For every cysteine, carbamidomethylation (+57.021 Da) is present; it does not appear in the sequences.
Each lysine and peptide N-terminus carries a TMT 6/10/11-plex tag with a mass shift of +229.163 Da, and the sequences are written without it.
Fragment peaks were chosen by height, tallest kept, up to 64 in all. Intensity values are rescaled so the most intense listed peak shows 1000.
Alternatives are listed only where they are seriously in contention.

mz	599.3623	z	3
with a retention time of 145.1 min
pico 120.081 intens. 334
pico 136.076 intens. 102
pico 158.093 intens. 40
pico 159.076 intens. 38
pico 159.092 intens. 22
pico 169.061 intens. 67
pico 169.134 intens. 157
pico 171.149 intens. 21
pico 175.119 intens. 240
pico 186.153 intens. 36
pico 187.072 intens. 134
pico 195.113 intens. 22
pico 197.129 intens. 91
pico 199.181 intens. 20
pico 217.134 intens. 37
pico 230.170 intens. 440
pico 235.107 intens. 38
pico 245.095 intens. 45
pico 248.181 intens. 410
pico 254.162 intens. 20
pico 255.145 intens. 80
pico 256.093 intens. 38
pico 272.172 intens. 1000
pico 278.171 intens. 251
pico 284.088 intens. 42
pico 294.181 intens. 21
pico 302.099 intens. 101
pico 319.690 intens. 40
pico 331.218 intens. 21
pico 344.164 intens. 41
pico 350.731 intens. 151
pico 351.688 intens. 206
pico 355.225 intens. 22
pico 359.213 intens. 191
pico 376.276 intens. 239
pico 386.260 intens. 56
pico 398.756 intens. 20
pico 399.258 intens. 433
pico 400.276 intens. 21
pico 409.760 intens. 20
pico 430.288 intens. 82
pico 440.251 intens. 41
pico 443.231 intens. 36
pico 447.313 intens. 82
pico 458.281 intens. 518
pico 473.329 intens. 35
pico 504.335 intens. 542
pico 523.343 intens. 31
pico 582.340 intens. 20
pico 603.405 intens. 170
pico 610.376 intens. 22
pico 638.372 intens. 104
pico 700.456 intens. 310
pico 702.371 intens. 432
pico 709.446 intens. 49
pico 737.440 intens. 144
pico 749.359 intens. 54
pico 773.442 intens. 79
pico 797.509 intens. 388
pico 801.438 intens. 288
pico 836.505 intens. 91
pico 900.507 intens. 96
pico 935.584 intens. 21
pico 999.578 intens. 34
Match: EVPM[Oxidation]VVVPPVGAK
Conf.: 99%
Chemical formula: C77[13C]8H144N16[15N]2O21S
Monoisotopic mass: 1795.0683 Da
Error: -1.8 ppm
Neutral mass: 1795.065 Da
Order not fixed by the main ion series: P3-M4
Assignments:
| m/z | ion |
|---|---|
| 504.335 | y3 |
| 458.281 | b2 |
| 230.170 | whole tag |
| 399.258 | y6 2+ |
| 702.371 | b4 |
| 797.509 | y6 |
| 700.456 | y5 |
| 801.438 | b5 |
| 376.276 | y1 |
| 359.213 | b1 |
| 603.405 | y4 |
| 169.134 | internal VP-CO |
| 350.731 | y5 2+ |
| 737.440 | b5-CH4SO |
| 638.372 | b4-CH4SO |
| 900.507 | b6 |
| 836.505 | b6-CH4SO |
| 197.129 | internal VP |
| 447.313 | y2 |
| 430.288 | a2 |
| 773.442 | a5 |
| 245.095 | internal PM[Oxidation] |
| 344.164 | internal VPM[Oxidation] |
| 443.231 | internal VPM[Oxidation]V |
| 999.578 | b7 |
| 195.113 | internal PP |
| 294.181 | internal VPP |
| 331.218 | a1 |
| 935.584 | b7-CH4SO |

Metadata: The sample originates from Homo sapiens. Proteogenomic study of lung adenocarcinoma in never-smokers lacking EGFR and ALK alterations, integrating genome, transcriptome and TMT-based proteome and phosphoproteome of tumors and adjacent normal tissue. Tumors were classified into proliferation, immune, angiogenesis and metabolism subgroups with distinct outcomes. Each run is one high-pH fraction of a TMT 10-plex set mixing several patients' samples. The protein sample was treated with trypsin for digestion. Fragment spectra were generated by HCD and measured on Q Exactive.